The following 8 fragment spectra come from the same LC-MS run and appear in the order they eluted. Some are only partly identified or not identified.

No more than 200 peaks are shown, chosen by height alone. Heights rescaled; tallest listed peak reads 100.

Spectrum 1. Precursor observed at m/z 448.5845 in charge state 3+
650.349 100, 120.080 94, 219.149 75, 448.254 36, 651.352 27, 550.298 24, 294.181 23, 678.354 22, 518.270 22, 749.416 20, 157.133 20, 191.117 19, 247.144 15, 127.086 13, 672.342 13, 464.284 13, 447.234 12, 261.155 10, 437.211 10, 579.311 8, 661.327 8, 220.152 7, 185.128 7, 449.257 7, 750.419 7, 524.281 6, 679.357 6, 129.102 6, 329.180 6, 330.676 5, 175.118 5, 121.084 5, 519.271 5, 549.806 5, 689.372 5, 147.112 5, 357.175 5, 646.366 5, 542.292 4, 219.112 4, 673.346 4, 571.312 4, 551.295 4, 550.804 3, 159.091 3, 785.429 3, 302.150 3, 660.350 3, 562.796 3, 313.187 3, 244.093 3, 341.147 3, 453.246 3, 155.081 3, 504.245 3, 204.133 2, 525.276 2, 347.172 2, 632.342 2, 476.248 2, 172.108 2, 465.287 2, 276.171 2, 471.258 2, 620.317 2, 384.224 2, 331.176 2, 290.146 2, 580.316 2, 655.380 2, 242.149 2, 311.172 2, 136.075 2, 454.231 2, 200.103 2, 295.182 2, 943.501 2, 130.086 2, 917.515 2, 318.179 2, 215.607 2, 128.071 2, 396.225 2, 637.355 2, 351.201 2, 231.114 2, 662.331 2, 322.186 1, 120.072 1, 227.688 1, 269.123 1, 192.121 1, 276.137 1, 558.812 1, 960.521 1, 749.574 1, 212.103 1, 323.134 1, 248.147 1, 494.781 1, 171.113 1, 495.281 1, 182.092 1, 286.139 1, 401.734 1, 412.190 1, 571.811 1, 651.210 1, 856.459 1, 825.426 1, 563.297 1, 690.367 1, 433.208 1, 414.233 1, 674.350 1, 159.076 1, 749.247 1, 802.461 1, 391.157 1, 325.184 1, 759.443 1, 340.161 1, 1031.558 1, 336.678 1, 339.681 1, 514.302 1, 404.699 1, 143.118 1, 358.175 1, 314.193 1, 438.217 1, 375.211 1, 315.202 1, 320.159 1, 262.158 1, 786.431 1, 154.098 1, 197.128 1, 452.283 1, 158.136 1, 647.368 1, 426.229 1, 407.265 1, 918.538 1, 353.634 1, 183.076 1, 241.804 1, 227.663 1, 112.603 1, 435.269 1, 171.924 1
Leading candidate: ALQASALK[Carbamyl]AWGGK
Estimated confidence: 0.90
Assigned peaks:
y5: 518.270
a2: 157.133
y6-NH3: 672.342
y3: 261.155
b2: 185.128
b6-H2O: 524.281
y1-H2O: 129.102
y5 isotope: 519.271
y6: 689.372
y1: 147.112
b6: 542.292
y6-NH3 isotope: 673.346
y11-H2O²⁺: 571.312
W immonium: 159.091
y7-NH3: 785.429
b3: 313.187
b5-H2O: 453.246
y2: 204.133
b6-NH3: 525.276
b5: 471.258
b4: 384.224
b7: 655.380
b5-NH3: 454.231
y9-NH3: 943.501
y1-NH3: 130.086
y4-NH3²⁺: 215.607
b7-H2O: 637.355
y9: 960.521
y7²⁺: 401.734
y11-H2O²⁺ isotope: 571.811
y8-NH3: 856.459
y6-NH3 2nd isotope: 674.350
y7: 802.461
y10: 1031.558
y6-NH3²⁺: 336.678
a6: 514.302
b3 isotope: 314.193
y3 isotope: 262.158
y7-NH3 isotope: 786.431
a2 isotope: 158.136

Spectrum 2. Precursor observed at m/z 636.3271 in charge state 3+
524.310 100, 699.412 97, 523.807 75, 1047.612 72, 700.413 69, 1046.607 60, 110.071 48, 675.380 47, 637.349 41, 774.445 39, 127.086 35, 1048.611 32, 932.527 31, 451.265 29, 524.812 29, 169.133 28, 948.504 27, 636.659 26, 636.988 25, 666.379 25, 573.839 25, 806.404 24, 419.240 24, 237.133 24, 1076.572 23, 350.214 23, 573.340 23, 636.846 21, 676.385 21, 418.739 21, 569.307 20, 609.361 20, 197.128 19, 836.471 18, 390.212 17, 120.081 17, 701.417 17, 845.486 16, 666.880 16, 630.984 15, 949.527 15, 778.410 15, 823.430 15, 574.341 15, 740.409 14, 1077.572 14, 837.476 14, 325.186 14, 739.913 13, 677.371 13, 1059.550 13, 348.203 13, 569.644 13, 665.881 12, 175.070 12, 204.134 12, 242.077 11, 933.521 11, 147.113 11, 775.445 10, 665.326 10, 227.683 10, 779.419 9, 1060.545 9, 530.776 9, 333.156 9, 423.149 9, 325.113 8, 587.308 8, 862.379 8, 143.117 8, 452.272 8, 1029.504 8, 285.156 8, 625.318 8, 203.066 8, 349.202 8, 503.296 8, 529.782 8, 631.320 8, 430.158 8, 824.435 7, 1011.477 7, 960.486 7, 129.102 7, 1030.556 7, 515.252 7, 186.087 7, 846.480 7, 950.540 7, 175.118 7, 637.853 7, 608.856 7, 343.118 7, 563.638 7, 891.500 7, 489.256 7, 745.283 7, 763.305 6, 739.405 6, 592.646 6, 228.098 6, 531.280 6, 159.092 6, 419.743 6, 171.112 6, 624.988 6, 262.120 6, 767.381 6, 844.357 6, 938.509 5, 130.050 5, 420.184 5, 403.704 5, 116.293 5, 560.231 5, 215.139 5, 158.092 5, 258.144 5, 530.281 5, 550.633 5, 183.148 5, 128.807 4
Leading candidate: DSGT[Dehydrated]SFNAVPLHPNTVLR
Estimated confidence: 0.70
Next best: DSGTS[Dehydrated]FNAVPLHPNTVLR 0.05; D[Dehydrated]SGTSFNAVPLHPNTVLR 0.05; DS[Dehydrated]GTSFNAVPLHPNTVLR 0.05
The site of the modification is ambiguous.
Assigned peaks (best match):
y6: 699.412
y9²⁺: 523.807
y9 isotope: 1047.612
y6 isotope: 700.413
y9: 1046.607
H immonium: 110.071
y9 2nd isotope: 1048.611
y8-NH3: 932.527
y10²⁺ isotope: 573.839
y6²⁺: 350.214
y10²⁺: 573.340
y7²⁺: 418.739
y7: 836.471
F immonium: 120.081
y6 2nd isotope: 701.417
y10²⁺ 2nd isotope: 574.341
y7 isotope: 837.476
internal PLH: 348.203
y12²⁺: 665.881
a2: 175.070
b3-H2O: 242.077
internal FNA: 333.156
b4-H2O: 325.113
internal NAV: 285.156
b2: 203.066
b5: 430.158
y1: 175.118
y11²⁺: 608.856
b8-NH3: 745.283
internal SGT[Dehydrated]: 228.098
internal SFNA: 420.184
y1-NH3: 158.092

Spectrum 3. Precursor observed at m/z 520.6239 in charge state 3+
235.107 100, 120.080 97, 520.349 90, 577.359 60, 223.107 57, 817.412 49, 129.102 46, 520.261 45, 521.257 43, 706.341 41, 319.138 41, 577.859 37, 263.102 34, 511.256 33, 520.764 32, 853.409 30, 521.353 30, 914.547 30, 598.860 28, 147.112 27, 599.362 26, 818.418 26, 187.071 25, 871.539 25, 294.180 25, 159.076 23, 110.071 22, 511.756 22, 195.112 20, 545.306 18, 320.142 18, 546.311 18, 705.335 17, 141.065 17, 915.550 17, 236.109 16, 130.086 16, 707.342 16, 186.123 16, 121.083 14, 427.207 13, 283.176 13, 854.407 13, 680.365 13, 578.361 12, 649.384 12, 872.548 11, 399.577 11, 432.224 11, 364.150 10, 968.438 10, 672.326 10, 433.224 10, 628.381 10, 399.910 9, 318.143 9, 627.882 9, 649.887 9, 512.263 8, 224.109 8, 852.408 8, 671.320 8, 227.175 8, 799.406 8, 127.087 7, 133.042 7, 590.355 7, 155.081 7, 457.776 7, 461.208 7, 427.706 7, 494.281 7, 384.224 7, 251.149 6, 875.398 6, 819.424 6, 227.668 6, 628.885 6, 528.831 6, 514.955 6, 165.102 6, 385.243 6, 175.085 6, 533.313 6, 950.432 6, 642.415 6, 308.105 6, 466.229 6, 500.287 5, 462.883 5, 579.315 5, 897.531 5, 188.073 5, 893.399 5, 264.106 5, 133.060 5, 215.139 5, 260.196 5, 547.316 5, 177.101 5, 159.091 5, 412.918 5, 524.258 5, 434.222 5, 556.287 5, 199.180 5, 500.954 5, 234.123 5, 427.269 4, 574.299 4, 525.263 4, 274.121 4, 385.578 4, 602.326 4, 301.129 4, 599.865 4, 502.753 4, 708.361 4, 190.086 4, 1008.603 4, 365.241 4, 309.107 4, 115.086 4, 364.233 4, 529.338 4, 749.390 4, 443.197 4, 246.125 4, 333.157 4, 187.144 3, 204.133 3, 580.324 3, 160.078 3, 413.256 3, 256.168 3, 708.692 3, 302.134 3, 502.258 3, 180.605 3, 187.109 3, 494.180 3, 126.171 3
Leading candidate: DFTPGKPLK[Carbamyl]C[Carbamidomethyl]IIK
Estimated confidence: 0.80
Next best: DFTPGK[Carbamyl]PLKC[Carbamidomethyl]IIK 0.05; another sequence or form 0.15
The site of the modification is ambiguous.
Assigned peaks (best match):
a2: 235.107
F immonium: 120.080
y1-H2O: 129.102
b2: 263.102
y7: 914.547
y10²⁺: 598.860
y1: 147.112
y10²⁺ isotope: 599.362
y7 isotope: 915.550
a2 isotope: 236.109
y1-NH3: 130.086
F immonium isotope: 121.083
internal PGK: 283.176
y11²⁺: 649.384
y10³⁺: 399.577
b3: 364.150
y10³⁺ isotope: 399.910
y11²⁺ isotope: 649.887
C(cam) immonium: 133.042
y10-NH3²⁺: 590.355
y7²⁺: 457.776
b4: 461.208
internal TPGK: 384.224
precursor-NH3³⁺: 514.955
y4: 533.313
b2 isotope: 264.106
y2: 260.196
y10²⁺ 2nd isotope: 599.865
y3²⁺: 187.144

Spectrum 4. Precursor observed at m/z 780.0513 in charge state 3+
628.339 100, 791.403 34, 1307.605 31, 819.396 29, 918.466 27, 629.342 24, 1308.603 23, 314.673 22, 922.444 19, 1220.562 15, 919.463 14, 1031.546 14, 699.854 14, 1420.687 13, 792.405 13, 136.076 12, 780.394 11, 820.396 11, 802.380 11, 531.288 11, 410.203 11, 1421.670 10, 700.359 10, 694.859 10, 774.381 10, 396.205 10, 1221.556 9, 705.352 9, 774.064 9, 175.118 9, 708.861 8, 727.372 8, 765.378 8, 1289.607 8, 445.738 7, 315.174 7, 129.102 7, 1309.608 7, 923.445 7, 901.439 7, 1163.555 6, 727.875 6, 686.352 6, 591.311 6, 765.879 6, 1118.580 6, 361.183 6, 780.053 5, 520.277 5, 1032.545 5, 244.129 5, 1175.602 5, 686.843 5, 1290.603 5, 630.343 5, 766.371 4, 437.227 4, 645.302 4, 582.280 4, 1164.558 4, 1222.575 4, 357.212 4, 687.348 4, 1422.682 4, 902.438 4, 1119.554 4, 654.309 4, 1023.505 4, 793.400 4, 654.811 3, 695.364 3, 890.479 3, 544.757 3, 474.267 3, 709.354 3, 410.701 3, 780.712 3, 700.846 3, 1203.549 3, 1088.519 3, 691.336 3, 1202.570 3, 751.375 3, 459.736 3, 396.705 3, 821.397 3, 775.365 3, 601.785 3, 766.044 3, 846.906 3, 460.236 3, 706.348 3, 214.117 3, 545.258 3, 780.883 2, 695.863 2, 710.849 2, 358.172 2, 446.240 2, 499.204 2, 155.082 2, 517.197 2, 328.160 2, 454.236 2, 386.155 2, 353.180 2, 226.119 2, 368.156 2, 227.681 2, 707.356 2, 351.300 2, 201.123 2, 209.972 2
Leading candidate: KDLYANNVLSGGT[Dehydrated]TMYPGIADR
Estimated confidence: 0.70
Next best: KDLYANNVLSGGTT[Dehydrated]MYPGIADR 0.20
The site of the modification is ambiguous.
Assigned peaks (best match):
y6: 628.339
y7: 791.403
y13: 1307.605
b7: 819.396
b8: 918.466
y6 isotope: 629.342
y13 isotope: 1308.603
y6²⁺: 314.673
y8: 922.444
y12: 1220.562
b8 isotope: 919.463
b9: 1031.546
b14-H2O²⁺: 699.854
y14: 1420.687
y7 isotope: 792.405
Y immonium: 136.076
precursor³⁺ isotope: 780.394
b7 isotope: 820.396
b7-NH3: 802.380
y5: 531.288
b7²⁺: 410.203
b14-H2O²⁺ isotope: 700.359
b15²⁺: 774.381
y7²⁺: 396.205
y12 isotope: 1221.556
b6: 705.352
y1: 175.118
b14²⁺: 708.861
b15-H2O²⁺: 765.378
y13-H2O: 1289.607
y6²⁺ isotope: 315.174
y13 2nd isotope: 1309.608
y8 isotope: 923.445
b8-NH3: 901.439
y11: 1163.555
b5: 591.311
b15-H2O²⁺ isotope: 765.879
b10: 1118.580
y3: 361.183
precursor³⁺: 780.053
b4: 520.277
b9 isotope: 1032.545
b2: 244.129
b11: 1175.602
y13-H2O isotope: 1290.603
y6 2nd isotope: 630.343
y13-H2O²⁺: 645.302
y11²⁺: 582.280
y11 isotope: 1164.558
b3: 357.212
b8-NH3 isotope: 902.438
y13²⁺: 654.309
y9: 1023.505
y13²⁺ isotope: 654.811
y10-H2O²⁺: 544.757
y4: 474.267
y12-NH3: 1203.549
y10-H2O: 1088.519
y12-H2O: 1202.570
y15-H2O²⁺: 751.375
b8²⁺: 459.736
y7²⁺ isotope: 396.705
b7 2nd isotope: 821.397
y12-H2O²⁺: 601.785
b16-H2O²⁺: 846.906
b8²⁺ isotope: 460.236
internal NV: 214.117
y10-H2O²⁺ isotope: 545.258
y14²⁺: 710.849
internal PG: 155.082
internal NNV: 328.160
b6²⁺: 353.180
b2-H2O: 226.119
internal LS: 201.123

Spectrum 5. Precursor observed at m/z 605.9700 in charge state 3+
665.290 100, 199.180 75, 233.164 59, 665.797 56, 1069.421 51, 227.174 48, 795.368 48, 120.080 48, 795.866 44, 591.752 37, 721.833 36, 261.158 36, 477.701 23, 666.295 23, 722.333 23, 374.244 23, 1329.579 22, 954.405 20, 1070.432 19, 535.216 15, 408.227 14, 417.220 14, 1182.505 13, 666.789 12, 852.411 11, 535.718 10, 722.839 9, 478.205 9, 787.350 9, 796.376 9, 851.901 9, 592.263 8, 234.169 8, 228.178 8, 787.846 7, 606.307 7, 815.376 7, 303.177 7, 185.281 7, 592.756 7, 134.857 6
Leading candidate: ILFIFIDSD[Dehydrated]HTDNQR
Estimated confidence: 0.25
Next best: ILFIFIDSDHT[Dehydrated]DNQR 0.25; ILFIFIDS[Dehydrated]DHTDNQR 0.20; ILFIFIDSDHTD[Dehydrated]NQR 0.20
The site of the modification is ambiguous.
Assigned peaks (best match):
y11²⁺: 665.290
a2: 199.180
internal LF-CO: 233.164
y11²⁺ isotope: 665.797
y9: 1069.421
b2: 227.174
y13²⁺: 795.368
F immonium: 120.080
y13²⁺ isotope: 795.866
y10²⁺: 591.752
y12²⁺: 721.833
internal LF: 261.158
y8²⁺: 477.701
y11²⁺ 2nd isotope: 666.295
y12²⁺ isotope: 722.333
b3: 374.244
y11: 1329.579
y8: 954.405
y9 isotope: 1070.432
y9²⁺: 535.216
internal FIF: 408.227
y3: 417.220
y10: 1182.505
y9²⁺ isotope: 535.718
y12²⁺ 2nd isotope: 722.839
y8²⁺ isotope: 478.205
y14²⁺: 851.901
internal LF-CO isotope: 234.169
b2 isotope: 228.178
y2: 303.177

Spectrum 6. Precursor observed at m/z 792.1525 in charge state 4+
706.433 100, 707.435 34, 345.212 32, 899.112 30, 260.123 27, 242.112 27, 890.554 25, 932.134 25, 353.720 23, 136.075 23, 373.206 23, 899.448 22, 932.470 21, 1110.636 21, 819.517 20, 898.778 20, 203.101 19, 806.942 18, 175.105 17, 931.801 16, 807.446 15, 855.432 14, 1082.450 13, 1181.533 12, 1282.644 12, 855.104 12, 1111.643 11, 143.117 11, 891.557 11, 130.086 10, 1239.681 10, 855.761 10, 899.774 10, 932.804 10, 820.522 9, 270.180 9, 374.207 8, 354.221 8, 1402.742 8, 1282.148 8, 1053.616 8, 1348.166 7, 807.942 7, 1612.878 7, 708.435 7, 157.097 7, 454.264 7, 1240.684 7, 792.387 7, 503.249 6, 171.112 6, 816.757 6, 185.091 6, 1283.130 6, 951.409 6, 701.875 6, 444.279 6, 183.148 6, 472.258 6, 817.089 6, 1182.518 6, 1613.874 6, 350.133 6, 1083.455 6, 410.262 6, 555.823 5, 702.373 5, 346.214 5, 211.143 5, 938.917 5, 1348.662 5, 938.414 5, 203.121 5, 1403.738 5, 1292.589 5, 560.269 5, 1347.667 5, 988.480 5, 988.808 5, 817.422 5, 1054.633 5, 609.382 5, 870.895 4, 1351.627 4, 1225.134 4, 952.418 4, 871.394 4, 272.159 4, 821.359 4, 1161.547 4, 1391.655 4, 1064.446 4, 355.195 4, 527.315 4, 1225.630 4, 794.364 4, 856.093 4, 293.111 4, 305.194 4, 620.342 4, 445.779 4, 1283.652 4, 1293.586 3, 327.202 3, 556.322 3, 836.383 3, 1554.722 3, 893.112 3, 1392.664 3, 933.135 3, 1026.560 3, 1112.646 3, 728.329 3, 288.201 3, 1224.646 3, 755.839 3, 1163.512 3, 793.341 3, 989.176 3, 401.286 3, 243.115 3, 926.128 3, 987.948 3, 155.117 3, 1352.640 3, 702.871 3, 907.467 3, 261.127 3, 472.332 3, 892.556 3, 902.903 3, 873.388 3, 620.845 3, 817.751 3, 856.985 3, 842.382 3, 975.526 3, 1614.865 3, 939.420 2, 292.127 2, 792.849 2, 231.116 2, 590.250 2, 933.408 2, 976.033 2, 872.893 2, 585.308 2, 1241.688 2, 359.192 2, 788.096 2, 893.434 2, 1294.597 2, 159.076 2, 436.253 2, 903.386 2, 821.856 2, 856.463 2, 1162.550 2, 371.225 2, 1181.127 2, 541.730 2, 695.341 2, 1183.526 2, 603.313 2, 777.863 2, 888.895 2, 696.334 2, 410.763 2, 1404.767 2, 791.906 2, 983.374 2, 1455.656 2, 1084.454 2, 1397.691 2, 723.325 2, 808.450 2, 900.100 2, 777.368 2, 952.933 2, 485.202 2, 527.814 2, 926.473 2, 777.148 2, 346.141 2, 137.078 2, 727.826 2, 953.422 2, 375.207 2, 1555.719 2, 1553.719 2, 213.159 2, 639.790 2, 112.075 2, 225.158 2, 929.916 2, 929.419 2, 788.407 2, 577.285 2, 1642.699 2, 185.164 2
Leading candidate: TTGIVMDSGDGVT[Dehydrated]HTVPIYEGYALPHAILR
Estimated confidence: 0.30
Next best: TTGIVMDSGD[Dehydrated]GVTHTVPIYEGYALPHAILR 0.25; TTGIVMDS[Dehydrated]GDGVTHTVPIYEGYALPHAILR 0.20; TTGIVMD[Dehydrated]SGDGVTHTVPIYEGYALPHAILR 0.10; another sequence or form 0.15
The site of the modification is ambiguous.
Assigned peaks (best match):
y6: 706.433
y6 isotope: 707.435
a4: 345.212
b3: 260.123
b3-H2O: 242.112
y8: 890.554
y26³⁺ isotope: 932.134
y6²⁺: 353.720
Y immonium: 136.075
b4: 373.206
y26³⁺ 2nd isotope: 932.470
y10: 1110.636
y7: 819.517
b2: 203.101
y14²⁺: 806.942
a2: 175.105
y26³⁺: 931.801
y14²⁺ isotope: 807.446
y24³⁺ isotope: 855.432
y24²⁺ isotope: 1282.644
y24³⁺: 855.104
y10 isotope: 1111.643
internal GI-CO: 143.117
y8 isotope: 891.557
y11: 1239.681
y24³⁺ 2nd isotope: 855.761
y26³⁺ 3rd isotope: 932.804
y7 isotope: 820.522
internal GIV: 270.180
internal PIY: 374.207
y6²⁺ isotope: 354.221
y12: 1402.742
y24²⁺: 1282.148
y9: 1053.616
y14²⁺ 2nd isotope: 807.942
y14: 1612.878
y6 2nd isotope: 708.435
internal GV: 157.097
b5-H2O: 454.264
y11 isotope: 1240.684
internal PIYE: 503.249
internal GI: 171.112
y23³⁺: 816.757
b2-H2O: 185.091
y12²⁺: 701.875
internal PI-CO: 183.148
y23³⁺ isotope: 817.089
y14 isotope: 1613.874
internal YEG: 350.133
y7²⁺: 410.262
y10²⁺: 555.823
y12²⁺ isotope: 702.373
a4 isotope: 346.214
internal PI: 211.143
internal VM-CO: 203.121
y12 isotope: 1403.738
internal PIYEG: 560.269
y23³⁺ 2nd isotope: 817.422
y5: 609.382
internal TGI: 272.159
b4-H2O: 355.195
y9²⁺: 527.315
y24³⁺ 3rd isotope: 856.093
internal YE: 293.111
y5²⁺: 305.194
y11²⁺: 620.342
y8²⁺: 445.779
y10²⁺ isotope: 556.322
b16 isotope: 1554.722
y10 2nd isotope: 1112.646
b15²⁺ isotope: 728.329
y2: 288.201
y3: 401.286
b3-H2O isotope: 243.115
y12²⁺ 2nd isotope: 702.871
b3 isotope: 261.127
y8 2nd isotope: 892.556
y11²⁺ isotope: 620.845
y23³⁺ 3rd isotope: 817.751
y17²⁺: 975.526
y14 2nd isotope: 1614.865
internal GYA: 292.127
internal VM: 231.116
y17²⁺ isotope: 976.033
b6-H2O: 585.308
y11 2nd isotope: 1241.688
internal TG: 159.076
internal TGIV: 371.225
y22²⁺: 1181.127
b6: 603.313
b16²⁺ isotope: 777.863
y7²⁺ isotope: 410.763
y14²⁺ 3rd isotope: 808.450
b16²⁺: 777.368
y9²⁺ isotope: 527.814
internal VMD: 346.141
Y immonium isotope: 137.078
b15²⁺: 727.826
internal PIY isotope: 375.207
b16 2nd isotope: 1555.719
b16: 1553.719
internal IV: 213.159
internal IV-CO: 185.164

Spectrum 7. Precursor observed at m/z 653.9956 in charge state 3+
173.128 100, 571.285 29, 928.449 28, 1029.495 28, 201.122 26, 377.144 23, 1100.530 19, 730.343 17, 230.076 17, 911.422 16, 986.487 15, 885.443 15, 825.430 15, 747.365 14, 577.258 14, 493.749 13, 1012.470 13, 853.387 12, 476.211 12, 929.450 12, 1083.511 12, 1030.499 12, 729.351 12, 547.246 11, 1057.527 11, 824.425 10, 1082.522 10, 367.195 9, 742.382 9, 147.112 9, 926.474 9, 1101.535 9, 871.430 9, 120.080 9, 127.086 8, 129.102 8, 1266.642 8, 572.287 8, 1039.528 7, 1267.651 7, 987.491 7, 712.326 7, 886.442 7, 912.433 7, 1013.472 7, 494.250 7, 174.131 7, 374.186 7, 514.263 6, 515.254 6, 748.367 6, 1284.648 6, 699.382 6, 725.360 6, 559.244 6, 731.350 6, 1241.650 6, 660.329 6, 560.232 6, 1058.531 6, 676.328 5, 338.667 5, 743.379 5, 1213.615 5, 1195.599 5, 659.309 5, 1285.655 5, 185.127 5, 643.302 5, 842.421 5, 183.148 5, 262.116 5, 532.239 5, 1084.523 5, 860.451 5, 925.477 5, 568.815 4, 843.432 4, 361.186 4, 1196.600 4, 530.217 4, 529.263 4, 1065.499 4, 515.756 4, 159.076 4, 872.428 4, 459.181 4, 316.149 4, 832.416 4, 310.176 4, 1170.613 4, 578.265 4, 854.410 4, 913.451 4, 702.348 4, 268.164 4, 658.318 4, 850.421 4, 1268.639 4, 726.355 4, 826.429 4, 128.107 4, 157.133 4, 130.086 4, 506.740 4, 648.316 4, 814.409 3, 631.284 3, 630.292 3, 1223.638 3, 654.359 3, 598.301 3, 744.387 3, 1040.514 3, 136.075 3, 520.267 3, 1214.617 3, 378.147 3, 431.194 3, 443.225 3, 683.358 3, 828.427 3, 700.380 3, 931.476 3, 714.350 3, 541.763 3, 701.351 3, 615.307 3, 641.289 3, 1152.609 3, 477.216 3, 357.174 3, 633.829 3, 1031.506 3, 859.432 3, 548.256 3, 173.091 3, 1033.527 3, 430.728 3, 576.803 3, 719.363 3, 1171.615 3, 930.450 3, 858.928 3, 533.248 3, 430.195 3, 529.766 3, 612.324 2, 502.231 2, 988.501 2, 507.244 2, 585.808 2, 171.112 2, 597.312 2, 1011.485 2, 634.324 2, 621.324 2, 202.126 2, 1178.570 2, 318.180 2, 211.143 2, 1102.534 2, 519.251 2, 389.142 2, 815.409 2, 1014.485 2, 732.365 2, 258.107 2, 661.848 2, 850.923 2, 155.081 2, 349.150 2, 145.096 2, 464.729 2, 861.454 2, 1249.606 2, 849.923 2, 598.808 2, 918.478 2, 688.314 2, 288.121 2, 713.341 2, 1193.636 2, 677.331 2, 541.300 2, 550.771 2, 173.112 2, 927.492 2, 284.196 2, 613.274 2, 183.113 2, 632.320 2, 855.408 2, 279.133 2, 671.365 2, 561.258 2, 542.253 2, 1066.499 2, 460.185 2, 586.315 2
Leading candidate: unidentified

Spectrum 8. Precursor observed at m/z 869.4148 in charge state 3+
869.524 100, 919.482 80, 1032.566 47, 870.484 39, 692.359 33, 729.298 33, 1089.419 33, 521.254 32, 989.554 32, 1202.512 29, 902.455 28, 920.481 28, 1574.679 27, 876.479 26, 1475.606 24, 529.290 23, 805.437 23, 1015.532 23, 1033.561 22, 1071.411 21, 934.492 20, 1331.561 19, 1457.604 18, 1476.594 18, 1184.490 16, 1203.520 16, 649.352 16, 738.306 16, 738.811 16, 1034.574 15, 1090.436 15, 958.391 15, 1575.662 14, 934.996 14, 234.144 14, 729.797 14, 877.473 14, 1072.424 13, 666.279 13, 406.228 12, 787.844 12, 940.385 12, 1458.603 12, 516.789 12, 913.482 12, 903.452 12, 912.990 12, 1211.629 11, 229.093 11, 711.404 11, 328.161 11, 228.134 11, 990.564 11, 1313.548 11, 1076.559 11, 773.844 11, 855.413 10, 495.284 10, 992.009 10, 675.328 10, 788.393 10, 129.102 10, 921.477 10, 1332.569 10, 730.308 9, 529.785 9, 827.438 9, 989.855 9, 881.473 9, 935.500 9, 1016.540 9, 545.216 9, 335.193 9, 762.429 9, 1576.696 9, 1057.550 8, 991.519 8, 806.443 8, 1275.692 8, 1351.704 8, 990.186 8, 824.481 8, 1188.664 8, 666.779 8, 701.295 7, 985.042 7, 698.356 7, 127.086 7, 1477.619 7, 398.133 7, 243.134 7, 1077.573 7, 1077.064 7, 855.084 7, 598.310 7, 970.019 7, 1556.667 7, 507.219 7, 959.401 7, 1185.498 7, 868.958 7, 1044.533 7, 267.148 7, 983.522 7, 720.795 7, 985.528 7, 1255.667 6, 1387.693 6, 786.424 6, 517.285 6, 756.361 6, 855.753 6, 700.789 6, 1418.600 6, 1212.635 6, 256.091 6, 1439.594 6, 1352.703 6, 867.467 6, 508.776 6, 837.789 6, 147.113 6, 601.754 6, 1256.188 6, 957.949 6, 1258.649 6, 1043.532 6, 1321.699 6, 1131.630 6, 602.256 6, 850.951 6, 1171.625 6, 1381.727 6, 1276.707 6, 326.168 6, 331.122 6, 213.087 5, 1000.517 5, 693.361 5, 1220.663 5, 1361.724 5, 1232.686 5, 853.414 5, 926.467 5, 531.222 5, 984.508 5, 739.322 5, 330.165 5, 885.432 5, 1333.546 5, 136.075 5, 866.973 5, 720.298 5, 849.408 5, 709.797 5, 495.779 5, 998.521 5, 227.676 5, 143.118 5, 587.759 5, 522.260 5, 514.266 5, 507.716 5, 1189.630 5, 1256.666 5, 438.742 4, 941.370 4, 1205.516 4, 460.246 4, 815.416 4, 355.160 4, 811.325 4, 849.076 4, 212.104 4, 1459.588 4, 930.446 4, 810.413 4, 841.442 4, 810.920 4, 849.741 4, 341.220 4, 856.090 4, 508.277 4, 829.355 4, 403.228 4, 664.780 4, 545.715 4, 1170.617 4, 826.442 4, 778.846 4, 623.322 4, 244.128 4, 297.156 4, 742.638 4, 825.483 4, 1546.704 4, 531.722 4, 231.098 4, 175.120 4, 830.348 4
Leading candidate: EGNDLYHEMIESGVINLK[Carbamyl]DATSK
Estimated confidence: 0.90
Assigned peaks:
y8: 919.482
y9: 1032.566
y6: 692.359
b13-H2O²⁺: 729.298
b9: 1089.419
y5: 521.254
b10: 1202.512
y8-NH3: 902.455
y8 isotope: 920.481
b14: 1574.679
b13: 1475.606
y7: 805.437
y9-NH3: 1015.532
y9 isotope: 1033.561
b9-H2O: 1071.411
b11: 1331.561
b13-H2O: 1457.604
b10-H2O: 1184.490
b10 isotope: 1203.520
b13²⁺: 738.306
b13²⁺ isotope: 738.811
b8: 958.391
y2: 234.144
b13-H2O²⁺ isotope: 729.797
b11²⁺: 666.279
y4: 406.228
b14²⁺: 787.844
b8-H2O: 940.385
b13-H2O isotope: 1458.603
y9²⁺: 516.789
y8-NH3 isotope: 903.452
internal IN: 228.134
b11-H2O: 1313.548
y6-NH3: 675.328
y1-H2O: 129.102
y8 2nd isotope: 921.477
b11 isotope: 1332.569
y9-NH3 isotope: 1016.540
b9²⁺: 545.216
y3: 335.193
y7 isotope: 806.443
y12: 1275.692
y11: 1188.664
b11²⁺ isotope: 666.779
b12-NH3²⁺: 701.295
b4-H2O: 398.133
internal IE: 243.134
b14-H2O: 1556.667
b8 isotope: 959.401
b10-H2O isotope: 1185.498
y13-NH3: 1387.693
b12-H2O²⁺: 700.789
b12: 1418.600
y1: 147.113
b10²⁺: 601.754
b17²⁺: 957.949
y12-NH3: 1258.649
y10: 1131.630
b10²⁺ isotope: 602.256
y11-NH3: 1171.625
y6 isotope: 693.361
internal IES: 330.165
Y immonium: 136.075
b12²⁺: 709.797
y5 isotope: 522.260
b8-NH3: 941.370
y8²⁺: 460.246
b7-H2O: 811.325
internal INL: 341.220
y9-NH3²⁺: 508.277
b7: 829.355
y7²⁺: 403.228
b9²⁺ isotope: 545.715
b14-H2O²⁺: 778.846
internal SGV: 244.128

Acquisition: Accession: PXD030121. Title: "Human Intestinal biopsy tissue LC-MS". The biological material was derived from Homo sapiens. The protein sample was treated with trypsin for digestion. Setup: Orbitrap Exploris 480, HCD.